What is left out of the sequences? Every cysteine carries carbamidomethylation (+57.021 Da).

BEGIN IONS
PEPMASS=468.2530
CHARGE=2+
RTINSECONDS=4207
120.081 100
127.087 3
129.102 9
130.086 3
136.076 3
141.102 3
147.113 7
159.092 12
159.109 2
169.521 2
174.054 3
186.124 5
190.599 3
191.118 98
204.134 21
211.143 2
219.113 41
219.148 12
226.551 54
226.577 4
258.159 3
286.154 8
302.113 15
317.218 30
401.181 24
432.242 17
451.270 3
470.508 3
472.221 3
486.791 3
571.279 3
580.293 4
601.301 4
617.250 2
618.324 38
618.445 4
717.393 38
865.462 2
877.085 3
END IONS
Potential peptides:
- AFVWDLGK, 99%
Elemental formula: C46H66N10O11 | Monoisotopic mass: 934.4913 Da | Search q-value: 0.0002 | Source protein: Isocitrate lyase (FOMPIDRAFT_1024615, S8E0X9) | Measured neutral mass: 934.491 Da
Fragment assignments:
  147.113 y1
  204.134 y2
  317.218 y3
  432.242 y4
  618.324 y5
  717.393 y6
  219.113 b2
  129.102 y1-H2O
  130.086 y1-NH3
  186.124 y2-H2O
  601.301 y5-NH3
  191.118 a2
  258.159 internal VW-CO
  286.154 internal VW
  302.113 internal WD
  401.181 internal VWD
  472.221 internal WDLG
  120.081 immonium F
  159.092 immonium W

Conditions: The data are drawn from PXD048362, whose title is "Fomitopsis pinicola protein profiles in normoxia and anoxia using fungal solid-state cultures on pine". Sample: Fomitopsis pinicola. Proteolysis was carried out with trypsin. The data come from Orbitrap Exploris 480.